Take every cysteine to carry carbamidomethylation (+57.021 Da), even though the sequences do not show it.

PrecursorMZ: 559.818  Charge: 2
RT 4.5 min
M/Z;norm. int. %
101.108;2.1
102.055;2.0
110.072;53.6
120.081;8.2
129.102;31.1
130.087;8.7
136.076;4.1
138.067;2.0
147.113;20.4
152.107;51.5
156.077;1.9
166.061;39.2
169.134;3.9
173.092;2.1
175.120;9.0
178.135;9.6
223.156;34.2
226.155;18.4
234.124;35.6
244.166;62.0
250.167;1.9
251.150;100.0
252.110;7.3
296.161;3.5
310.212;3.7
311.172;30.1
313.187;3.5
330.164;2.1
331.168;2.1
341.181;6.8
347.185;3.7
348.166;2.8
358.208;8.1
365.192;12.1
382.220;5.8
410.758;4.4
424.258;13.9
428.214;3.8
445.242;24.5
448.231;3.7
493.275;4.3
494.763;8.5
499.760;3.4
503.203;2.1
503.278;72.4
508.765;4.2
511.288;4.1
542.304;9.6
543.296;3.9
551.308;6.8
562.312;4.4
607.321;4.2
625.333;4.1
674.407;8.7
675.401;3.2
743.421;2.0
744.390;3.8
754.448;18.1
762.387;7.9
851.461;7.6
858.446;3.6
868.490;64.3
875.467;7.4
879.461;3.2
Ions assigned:
147.11 → y1
244.17 → y2
358.21 → y3
445.24 → y4
754.45 → y6
868.49 → y7
503.28 → y8^2
251.15 → b2
365.19 → b3
875.47 → b7
129.10 → y1-18
130.09 → y1-17
226.16 → y2-18
341.18 → y3-17
428.21 → y4-17
851.46 → y7-17
494.76 → y8-17^2
347.19 → b3-18
348.17 → b3-17
743.42 → b6-18
858.45 → b7-17
223.16 → a2
551.31 → parent-17^2
252.11 → internal-HN
310.21 → internal-K(+68.03)I
311.17 → internal-NK(+68.03)
424.26 → internal-NK(+68.03)I
448.23 → internal-HNK(+68.03)
511.29 → internal-NK(+68.03)IS
101.11 → immonium K
110.07 → immonium H
Match: LHNK(+68.03)ISNPK
Chance of being right: 99%
Could also be: nothing close
Matched intensity: 71%; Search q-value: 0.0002; From protein: Prophage bactoprenol glucosyl transferase homolog (yfdH, P77293); Precursor neutral mass: 1117.621 Da

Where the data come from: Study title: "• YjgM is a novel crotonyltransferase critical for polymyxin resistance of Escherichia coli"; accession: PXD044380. Species sampled: Escherichia coli. The study asks whether lysine crotonylation occurs in Escherichia coli and how the crotonyltransferase YjgM affects polymyxin resistance through crotonylation of PmrA. Crotonylated peptides were enriched from whole-cell protein digests and analysed by LC-MS/MS. Only one wild-type run is deposited here. Experimental condition: material: whole-cell protein; genotype: wild type; extract: crotonyl-lysine peptide enrichment. The peptides come from proteins digested with trypsin. Which instrument and fragmentation? Q Exactive and HCD.